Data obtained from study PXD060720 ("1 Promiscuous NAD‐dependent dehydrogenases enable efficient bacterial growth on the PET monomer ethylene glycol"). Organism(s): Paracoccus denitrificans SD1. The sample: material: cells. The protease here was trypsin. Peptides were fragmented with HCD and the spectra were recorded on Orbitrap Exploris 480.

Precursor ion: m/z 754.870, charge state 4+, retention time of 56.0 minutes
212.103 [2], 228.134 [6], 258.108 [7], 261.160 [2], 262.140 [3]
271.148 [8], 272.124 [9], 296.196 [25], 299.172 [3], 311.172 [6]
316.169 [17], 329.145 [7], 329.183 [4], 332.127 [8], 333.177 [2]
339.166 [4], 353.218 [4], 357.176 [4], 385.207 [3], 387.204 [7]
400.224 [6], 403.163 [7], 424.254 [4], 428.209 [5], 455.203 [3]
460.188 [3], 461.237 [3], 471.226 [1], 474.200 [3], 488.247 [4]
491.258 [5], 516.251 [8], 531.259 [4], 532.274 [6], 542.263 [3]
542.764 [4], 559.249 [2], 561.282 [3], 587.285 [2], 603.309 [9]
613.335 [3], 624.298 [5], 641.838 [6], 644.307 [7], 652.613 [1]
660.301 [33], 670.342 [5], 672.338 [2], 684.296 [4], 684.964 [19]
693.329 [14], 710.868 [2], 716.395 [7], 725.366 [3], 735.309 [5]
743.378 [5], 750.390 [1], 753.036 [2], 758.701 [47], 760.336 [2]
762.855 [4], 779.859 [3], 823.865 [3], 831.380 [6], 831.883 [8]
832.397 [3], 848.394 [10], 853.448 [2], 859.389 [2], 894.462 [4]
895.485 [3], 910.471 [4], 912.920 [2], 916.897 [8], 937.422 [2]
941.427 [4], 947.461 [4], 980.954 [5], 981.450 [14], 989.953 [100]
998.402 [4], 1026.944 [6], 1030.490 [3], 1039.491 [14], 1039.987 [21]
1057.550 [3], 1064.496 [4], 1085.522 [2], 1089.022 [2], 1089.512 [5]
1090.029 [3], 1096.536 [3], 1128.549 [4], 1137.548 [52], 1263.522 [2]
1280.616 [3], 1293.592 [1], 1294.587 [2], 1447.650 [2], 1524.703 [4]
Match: ALMAEAGVPVVPGYHGENQDAGHLAAQADK
How sure: 0.99
Competing matches: none
Mods: none
Calculated monoisotopic mass: 3015.4509 Da
Backbone bonds with an ion: 23 of 29
Source protein: 3-methylcrotonoyl-CoA carboxylase, alpha subunit (Pden_3639, A1B862)
Protein positions: 121-150
Species: Paracoccus denitrificans
Precursor neutral mass: 3015.451 Da
Peak identities: 262.140 [y(2)], 333.177 [y(3)], 461.237 [y(4)], 532.274 [y(5)], 603.309 [y(6)], 716.395 [y(7)], 853.448 [y(8)], 910.471 [y(9)], 491.258 [y(10)++], 1096.536 [y(11)], 1524.703 [y(15)], 762.855 [y(15)++], 831.380 [y(16)++], 912.920 [y(17)++], 941.427 [y(18)++], 989.953 [y(19)++], 660.301 [y(19)+++], 1039.491 [y(20)++], 693.329 [y(20)+++], 1089.022 [y(21)++], 1137.548 [y(22)++], 758.701 [y(22)+++], 316.169 [b(3)], 387.204 [b(4)], 516.251 [b(5)], 587.285 [b(6)], 644.307 [b(7)], 743.378 [b(8)], 980.954 [y(19)-H2O++], 981.450 [y(19)-NH3++], 1030.490 [y(20)-H2O++], 1128.549 [y(22)-H2O++], 725.366 [b(8)-H2O], 228.134 [int AGV], 258.108 [int EAG], 272.124 [int AEA], 296.196 [int VPV], 329.145 [int AEAG], 332.127 [int MAE], 353.218 [int GVPV], 357.176 [int EAGV], 403.163 [int MAEA], 455.203 [int PGYH], 613.335 [int PVVPGY], 831.883 [y(16)++ iso1], 1039.987 [y(20)++ iso1]